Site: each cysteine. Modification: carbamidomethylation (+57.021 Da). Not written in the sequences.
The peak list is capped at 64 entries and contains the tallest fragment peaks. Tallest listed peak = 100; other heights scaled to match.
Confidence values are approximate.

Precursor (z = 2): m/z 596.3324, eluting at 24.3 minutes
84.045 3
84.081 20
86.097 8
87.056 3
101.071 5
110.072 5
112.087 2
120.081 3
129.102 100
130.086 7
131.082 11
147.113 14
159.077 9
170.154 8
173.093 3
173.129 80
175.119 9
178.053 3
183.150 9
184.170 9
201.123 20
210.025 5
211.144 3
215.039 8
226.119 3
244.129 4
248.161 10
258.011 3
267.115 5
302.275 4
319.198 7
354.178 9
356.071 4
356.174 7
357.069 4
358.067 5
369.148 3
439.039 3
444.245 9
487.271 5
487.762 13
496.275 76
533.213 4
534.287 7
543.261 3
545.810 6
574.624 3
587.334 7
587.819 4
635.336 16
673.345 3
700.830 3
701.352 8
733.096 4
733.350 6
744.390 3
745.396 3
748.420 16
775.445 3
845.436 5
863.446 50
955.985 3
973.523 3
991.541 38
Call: TVKDLTSQATK
Certainty: near certain, 99%
Elemental formula: C50H90N14O19
Mass error: -0.4 ppm
Share of listed intensity explained: 74%
Protein's organism: Ectocarpus siliculosus
Order taken from the database: S7-Q8
Peak assignments:
84.045	imm. Q-NH3
84.081	imm. K-NH3
86.097	imm. L/I
101.071	imm. Q
129.102	y1-H2O
130.086	y1-NH3
147.113	y1
173.093	internal AT
173.129	a2
201.123	b2
244.129	internal KD
248.161	y2
319.198	y3
444.245	b4
487.271	y9-H2O²⁺
487.762	y9-NH3²⁺
496.275	y9²⁺
534.287	y5
545.810	y10²⁺
587.819	parent-NH3²⁺
635.336	y6
748.420	y7
845.436	y8-H2O
863.446	y8
973.523	y9-H2O
991.541	y9

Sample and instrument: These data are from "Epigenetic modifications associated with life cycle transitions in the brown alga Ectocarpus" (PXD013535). Species: Ectocarpus siliculosus. Conditions of this sample: strain: Ec32; material: histones from isolated nuclei; extract: acid-extracted histones, SDS-PAGE gel band, protease digest. Cleaved with trypsin. MS instrument: Q Exactive HF-X | fragmentation: HCD.